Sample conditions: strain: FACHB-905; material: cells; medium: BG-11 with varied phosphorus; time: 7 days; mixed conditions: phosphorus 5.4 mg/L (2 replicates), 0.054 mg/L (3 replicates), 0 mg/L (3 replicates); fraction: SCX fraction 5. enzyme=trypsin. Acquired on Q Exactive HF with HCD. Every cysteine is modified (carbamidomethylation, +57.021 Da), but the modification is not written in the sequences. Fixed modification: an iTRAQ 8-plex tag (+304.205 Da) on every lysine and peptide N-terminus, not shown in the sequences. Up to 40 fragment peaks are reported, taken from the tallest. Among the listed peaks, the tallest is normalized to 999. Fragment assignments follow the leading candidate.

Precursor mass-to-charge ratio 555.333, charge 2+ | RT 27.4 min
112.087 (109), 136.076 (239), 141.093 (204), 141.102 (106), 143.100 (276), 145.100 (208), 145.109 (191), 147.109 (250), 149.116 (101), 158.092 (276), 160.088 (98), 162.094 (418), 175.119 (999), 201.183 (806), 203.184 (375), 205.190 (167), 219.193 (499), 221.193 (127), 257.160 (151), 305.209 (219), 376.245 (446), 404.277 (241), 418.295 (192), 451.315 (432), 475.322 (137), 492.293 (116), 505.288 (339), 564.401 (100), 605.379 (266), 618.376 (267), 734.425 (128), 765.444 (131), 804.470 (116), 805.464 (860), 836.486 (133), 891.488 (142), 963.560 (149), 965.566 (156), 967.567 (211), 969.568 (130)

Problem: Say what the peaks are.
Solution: 175.119 = y1 +R, 492.293 = y4 +FAV, 605.379 = y5 +I, 734.425 = y6 +E, 376.245 = b1 +A, 505.288 = b2 +E, 618.376 = b3 +I, 765.444 = b4 +F, 836.486 = b5 +A, 158.092 = y1-NH3, 257.160 = y2-NH3, 112.087 = imm(R-NH3)

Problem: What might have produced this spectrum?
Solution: AEIFAVR - 99%

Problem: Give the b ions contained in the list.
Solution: b1, b2, b3, b4 and b5.